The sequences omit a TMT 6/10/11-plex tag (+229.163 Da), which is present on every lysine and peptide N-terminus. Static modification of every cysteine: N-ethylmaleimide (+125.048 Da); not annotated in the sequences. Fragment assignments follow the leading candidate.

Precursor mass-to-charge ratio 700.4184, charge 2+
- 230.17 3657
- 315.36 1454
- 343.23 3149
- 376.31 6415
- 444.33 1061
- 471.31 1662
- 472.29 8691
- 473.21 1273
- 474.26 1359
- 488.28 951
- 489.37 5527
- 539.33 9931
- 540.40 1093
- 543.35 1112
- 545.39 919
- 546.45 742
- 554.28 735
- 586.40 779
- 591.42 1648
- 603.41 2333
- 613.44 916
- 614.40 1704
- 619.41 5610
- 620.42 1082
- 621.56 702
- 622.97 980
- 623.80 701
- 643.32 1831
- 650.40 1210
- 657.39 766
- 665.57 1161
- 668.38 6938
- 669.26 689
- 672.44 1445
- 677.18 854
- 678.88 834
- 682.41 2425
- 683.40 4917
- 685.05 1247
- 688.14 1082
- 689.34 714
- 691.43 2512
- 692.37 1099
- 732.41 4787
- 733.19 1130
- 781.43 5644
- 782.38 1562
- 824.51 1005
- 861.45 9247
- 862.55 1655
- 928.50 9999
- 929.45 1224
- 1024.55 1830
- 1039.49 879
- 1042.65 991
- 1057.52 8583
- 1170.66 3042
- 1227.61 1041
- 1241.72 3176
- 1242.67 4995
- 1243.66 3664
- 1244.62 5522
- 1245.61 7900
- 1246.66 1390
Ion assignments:
ion	m/z
a1+	315.36
b1+	343.23
y1+	376.31
a2+	444.33
b2+	472.29
b2+ M+1	473.21
y2+	539.33
y2+ M+1	540.40
a3+	591.42
b3+	619.41
b3+ M+1	620.42
y3-H2O+	650.40
y3+	668.38
y3+ M+1	669.26
p-H2O++	691.43
b4+	732.41
y4+	781.43
y4+ M+1	782.38
b5+	861.45
b5+ M+1	862.55
y5+	928.50
y5+ M+1	929.45
b6+	1024.55
y6+	1057.52
Proposed sequence: LEFIEYK
Match probability: 99%
Alternatives: none found
Mods: only the fixed ones; Molecular formula: C62[13C]8H108N10[15N]2O17; Calculated monoisotopic mass: 1398.8164 Da; Precursor mass error: +4.1 ppm; Intensity explained: 56%; Cleavages seen: 6 of 6; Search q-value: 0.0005; Protein match: E3 ubiquitin-protein ligase DTX3L (Dtx3l, Q3UIR3); Taxon: Mus musculus; Stretches of unproven order: none

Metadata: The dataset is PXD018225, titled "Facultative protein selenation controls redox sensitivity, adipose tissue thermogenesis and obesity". Species of origin: Mus musculus. Proteins were subjected to digestion with trypsin. Data were collected with CID fragmentation on LTQ Orbitrap Velos. Expect fragment mass errors of up to 0.5 m/z.